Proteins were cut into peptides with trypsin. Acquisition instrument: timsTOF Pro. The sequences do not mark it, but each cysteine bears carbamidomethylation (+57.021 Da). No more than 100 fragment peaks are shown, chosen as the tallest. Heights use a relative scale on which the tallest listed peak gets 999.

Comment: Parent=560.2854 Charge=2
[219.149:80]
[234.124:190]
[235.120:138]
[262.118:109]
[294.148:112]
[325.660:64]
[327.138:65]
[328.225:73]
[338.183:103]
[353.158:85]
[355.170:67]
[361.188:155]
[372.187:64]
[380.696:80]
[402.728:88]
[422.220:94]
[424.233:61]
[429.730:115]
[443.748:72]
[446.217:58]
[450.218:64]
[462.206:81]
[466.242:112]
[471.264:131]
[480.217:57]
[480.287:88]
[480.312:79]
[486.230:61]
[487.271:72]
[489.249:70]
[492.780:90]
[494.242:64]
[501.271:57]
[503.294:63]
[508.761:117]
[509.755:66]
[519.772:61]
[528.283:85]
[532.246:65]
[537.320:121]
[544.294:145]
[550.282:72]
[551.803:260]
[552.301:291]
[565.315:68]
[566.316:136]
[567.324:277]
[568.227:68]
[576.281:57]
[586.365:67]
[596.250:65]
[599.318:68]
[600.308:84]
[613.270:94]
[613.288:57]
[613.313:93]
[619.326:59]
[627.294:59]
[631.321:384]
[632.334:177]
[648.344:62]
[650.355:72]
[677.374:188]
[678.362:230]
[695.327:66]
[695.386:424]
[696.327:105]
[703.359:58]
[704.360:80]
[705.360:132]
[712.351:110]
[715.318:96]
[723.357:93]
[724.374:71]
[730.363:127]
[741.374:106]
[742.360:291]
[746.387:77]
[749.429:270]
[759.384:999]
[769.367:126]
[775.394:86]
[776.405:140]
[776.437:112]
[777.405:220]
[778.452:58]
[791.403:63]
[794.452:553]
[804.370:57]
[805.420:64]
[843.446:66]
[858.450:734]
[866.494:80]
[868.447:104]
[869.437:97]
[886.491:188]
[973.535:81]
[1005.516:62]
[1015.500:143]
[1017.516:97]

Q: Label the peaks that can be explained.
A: 294.148 is y2 +M[Oxidation]K, 544.294 is y4 +HL, 631.321 is y5 +S, 759.384 is y6 +Q, 858.450 is y7 +V, 429.730 is y7^2, 1005.516 is y8 +F, 262.118 is b2 +NF, 361.188 is b3 +V, 489.249 is b4 +Q, 576.281 is b5 +S, 567.324 is y5-CH4SO, 613.313 is y5-H2O, 695.386 is y6-CH4SO, 741.374 is y6-H2O, 742.360 is y6-NH3, 794.452 is y7-CH4SO, 695.327 is b6-H2O, 234.124 is a2, 528.283 is p-CH4SO^2, 338.183 is internal-SHL, 353.158 is internal-QSH, 466.242 is internal-QSHL

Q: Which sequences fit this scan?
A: NFVQSHLM[Oxidation]K
Reliability: 99%

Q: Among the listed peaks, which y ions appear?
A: y2, y4, y5, y6, y7 and y8.

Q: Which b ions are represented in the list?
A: b2, b3, b4 and b5.

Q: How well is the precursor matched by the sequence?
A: The expected m/z is 560.2844, making the error +1.8 ppm.

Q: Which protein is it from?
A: Vitellogenin domain-containing protein (EDS130_LOCUS8347, A0A813XL42, Adineta ricciae), residues 2503 to 2511; the same sequence is also encoded elsewhere (other genes: 2).